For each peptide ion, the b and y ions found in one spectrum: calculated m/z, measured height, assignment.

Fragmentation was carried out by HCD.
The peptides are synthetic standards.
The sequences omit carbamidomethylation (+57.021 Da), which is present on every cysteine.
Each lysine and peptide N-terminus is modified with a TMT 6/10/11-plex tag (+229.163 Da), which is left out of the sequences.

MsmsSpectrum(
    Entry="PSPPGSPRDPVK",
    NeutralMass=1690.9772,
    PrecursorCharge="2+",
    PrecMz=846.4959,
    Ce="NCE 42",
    ions=[(376.276, 560, "y1"), (414.255, 730, "b2"), (503.288, 80, "b8++"), (560.801, 160, "b9++"), (572.397, 1000, "y3"), (639.872, 140, "y10++"), (687.424, 90, "y4"), (940.578, 120, "y6"), (1120.595, 290, "b9"), (1181.684, 120, "y9"), (1278.737, 290, "y10")]
)

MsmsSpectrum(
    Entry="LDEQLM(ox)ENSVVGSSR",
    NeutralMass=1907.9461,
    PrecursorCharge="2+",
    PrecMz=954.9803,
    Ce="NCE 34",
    ions=[(175.119, 261, "y1"), (262.151, 87, "y2"), (343.254, 413, "b1"), (349.183, 43, "y3"), (406.204, 283, "y4"), (458.281, 1000, "b2"), (505.273, 196, "y5"), (587.324, 391, "b3"), (604.341, 130, "y6"), (691.373, 109, "y7"), (715.382, 435, "b4"), (805.416, 261, "y8"), (828.466, 370, "b5"), (934.459, 152, "y9"), (975.502, 65, "b6"), (1081.494, 22, "y10"), (1104.544, 43, "b7"), (1305.619, 22, "b9"), (1322.637, 43, "y12"), (1451.679, 22, "y13"), (1503.756, 65, "b11")]
)

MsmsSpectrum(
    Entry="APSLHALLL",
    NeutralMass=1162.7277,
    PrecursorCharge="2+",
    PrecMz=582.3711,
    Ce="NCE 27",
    ions=[(245.186, 30, "y2"), (301.207, 10, "b1"), (368.221, 320, "b5++"), (403.740, 940, "b6++"), (460.282, 1000, "b7++"), (516.824, 500, "b8++"), (566.366, 10, "y5"), (598.376, 90, "b4"), (735.435, 40, "b5"), (806.472, 20, "b6")]
)

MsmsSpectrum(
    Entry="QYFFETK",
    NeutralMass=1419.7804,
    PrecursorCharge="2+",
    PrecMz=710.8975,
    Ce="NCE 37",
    ions=[(358.229, 1000, "b1"), (376.276, 360, "y1"), (477.323, 410, "y2"), (521.292, 380, "b2"), (606.366, 190, "y3"), (668.361, 230, "b3"), (753.434, 180, "y4"), (815.429, 100, "b4"), (900.503, 130, "y5"), (944.472, 120, "b5"), (1045.519, 30, "b6"), (1063.566, 160, "y6")]
)

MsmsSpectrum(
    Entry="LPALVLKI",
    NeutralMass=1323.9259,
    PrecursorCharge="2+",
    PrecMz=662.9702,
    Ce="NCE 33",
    ions=[(343.254, 1000, "b1"), (440.307, 20, "b2"), (489.360, 90, "y2"), (491.847, 60, "y7++"), (511.344, 50, "b3"), (597.423, 140, "b7++"), (602.444, 130, "y3"), (624.428, 50, "b4"), (701.512, 80, "y4"), (723.497, 60, "b5"), (814.596, 50, "y5"), (836.581, 40, "b6"), (885.633, 40, "y6"), (982.686, 880, "y7")]
)

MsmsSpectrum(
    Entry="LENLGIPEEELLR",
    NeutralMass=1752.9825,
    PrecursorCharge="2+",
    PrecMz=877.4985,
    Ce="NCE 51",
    ions=[(175.119, 1000, "y1"), (288.203, 130, "y2"), (343.254, 640, "b1"), (401.287, 170, "y3"), (472.297, 720, "b2"), (530.330, 100, "y4"), (586.340, 860, "b3"), (659.372, 70, "y5"), (699.424, 270, "b4"), (756.445, 570, "b5"), (788.415, 10, "y6"), (869.529, 50, "b6"), (885.468, 50, "y7")]
)

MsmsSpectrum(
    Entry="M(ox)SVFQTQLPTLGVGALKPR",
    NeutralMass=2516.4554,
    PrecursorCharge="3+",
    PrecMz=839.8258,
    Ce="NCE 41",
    ions=[(175.119, 140, "y1"), (272.172, 210, "y2"), (315.218, 10, "y3++"), (371.760, 20, "y4++"), (377.206, 70, "b1"), (435.790, 40, "y6++"), (464.238, 150, "b2"), (485.324, 40, "y7++"), (513.835, 60, "y8++"), (563.306, 690, "b3"), (570.377, 100, "y9++"), (620.901, 40, "y10++"), (629.430, 70, "y3"), (669.427, 350, "y11++"), (710.374, 480, "b4"), (725.969, 40, "y12++"), (742.514, 70, "y4"), (813.551, 70, "y5"), (838.433, 330, "b5"), (870.572, 420, "y6"), (939.481, 120, "b6"), (969.641, 150, "y7"), (1026.662, 570, "y8"), (1139.746, 210, "y9"), (1240.794, 180, "y10"), (1337.847, 1000, "y11"), (1450.931, 100, "y12"), (1578.989, 30, "y13"), (1680.037, 20, "y14")]
)

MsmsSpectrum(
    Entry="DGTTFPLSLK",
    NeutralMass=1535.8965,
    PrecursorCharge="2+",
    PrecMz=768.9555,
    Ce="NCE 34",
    ions=[(345.197, 280, "b1"), (376.276, 400, "y1"), (402.219, 80, "b2"), (489.360, 150, "y2"), (503.266, 210, "b3"), (576.392, 220, "y3"), (604.314, 320, "b4"), (689.476, 60, "y4"), (751.382, 590, "b5"), (786.529, 1000, "y5"), (848.435, 50, "b6"), (933.597, 160, "y6"), (961.519, 140, "b7"), (1034.645, 130, "y7"), (1048.551, 120, "b8"), (1161.635, 70, "b9"), (1192.714, 170, "y9")]
)

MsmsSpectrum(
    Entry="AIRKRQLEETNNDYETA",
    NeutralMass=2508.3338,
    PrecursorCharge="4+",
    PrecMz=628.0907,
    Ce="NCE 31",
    ions=[(191.103, 320, "y2"), (320.145, 10, "y3"), (528.331, 20, "b9+++"), (600.028, 40, "b11+++"), (638.042, 70, "b12+++"), (676.385, 1000, "b13+++"), (730.739, 230, "b14+++"), (773.753, 470, "b15+++"), (807.436, 10, "b16+++"), (1014.074, 60, "b13++")]
)

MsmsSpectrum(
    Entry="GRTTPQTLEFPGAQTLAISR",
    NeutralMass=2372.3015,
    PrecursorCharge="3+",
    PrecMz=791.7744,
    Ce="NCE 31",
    ions=[(175.119, 60, "y1"), (262.151, 40, "y2"), (272.674, 20, "b3++"), (323.198, 30, "b4++"), (375.235, 20, "y3"), (435.753, 60, "b6++"), (446.272, 50, "y4"), (486.277, 130, "b7++"), (507.291, 480, "y10++"), (542.819, 210, "b8++"), (559.356, 40, "y5"), (580.825, 150, "y11++"), (607.341, 1000, "b9++"), (645.388, 20, "b4"), (660.404, 70, "y6"), (680.875, 750, "b10++"), (729.401, 50, "b11++"), (757.912, 60, "b12++"), (788.462, 60, "y7"), (793.430, 60, "b13++"), (857.460, 50, "b14++"), (859.500, 40, "y8"), (870.500, 20, "b6"), (907.984, 40, "b15++"), (916.521, 140, "y9"), (964.526, 30, "b16++"), (971.547, 20, "b7"), (1000.044, 40, "b17++"), (1013.574, 660, "y10"), (1056.586, 20, "b18++"), (1084.631, 20, "b8"), (1100.102, 20, "b19++"), (1160.642, 160, "y11"), (1213.674, 120, "b9"), (1289.685, 90, "y12"), (1360.742, 90, "b10"), (1402.769, 20, "y13"), (1503.817, 10, "y14")]
)

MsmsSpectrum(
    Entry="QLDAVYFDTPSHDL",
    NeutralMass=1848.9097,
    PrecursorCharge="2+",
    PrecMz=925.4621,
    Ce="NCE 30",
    ions=[(358.229, 250, "b1"), (384.188, 760, "y3"), (471.313, 150, "b2"), (568.273, 800, "y5"), (586.340, 540, "b3"), (657.377, 340, "b4"), (669.320, 480, "y6"), (756.445, 1000, "b5"), (784.347, 100, "y7"), (802.401, 280, "b12++"), (859.915, 860, "b13++"), (919.509, 600, "b6"), (1066.577, 230, "b7"), (1181.604, 940, "b8"), (1282.652, 470, "b9"), (1466.736, 100, "b11")]
)

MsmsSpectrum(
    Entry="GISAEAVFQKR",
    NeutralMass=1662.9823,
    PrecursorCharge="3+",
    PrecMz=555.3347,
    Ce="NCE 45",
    ions=[(175.119, 1000, "y1"), (266.692, 20, "y2++"), (287.192, 360, "b1"), (330.721, 30, "y3++"), (400.276, 240, "b2"), (404.256, 60, "y4++"), (453.790, 30, "y5++"), (487.308, 360, "b3"), (489.308, 190, "y6++"), (532.377, 30, "y2"), (553.830, 10, "y7++"), (558.345, 460, "b4"), (589.348, 30, "y8++"), (632.864, 130, "y9++"), (687.387, 750, "b5"), (689.406, 70, "y10++"), (758.425, 520, "b6"), (807.504, 120, "y4"), (857.493, 140, "b7"), (906.572, 50, "y5"), (977.609, 70, "y6"), (1004.561, 30, "b8"), (1106.652, 70, "y7"), (1177.689, 40, "y8"), (1264.721, 50, "y9")]
)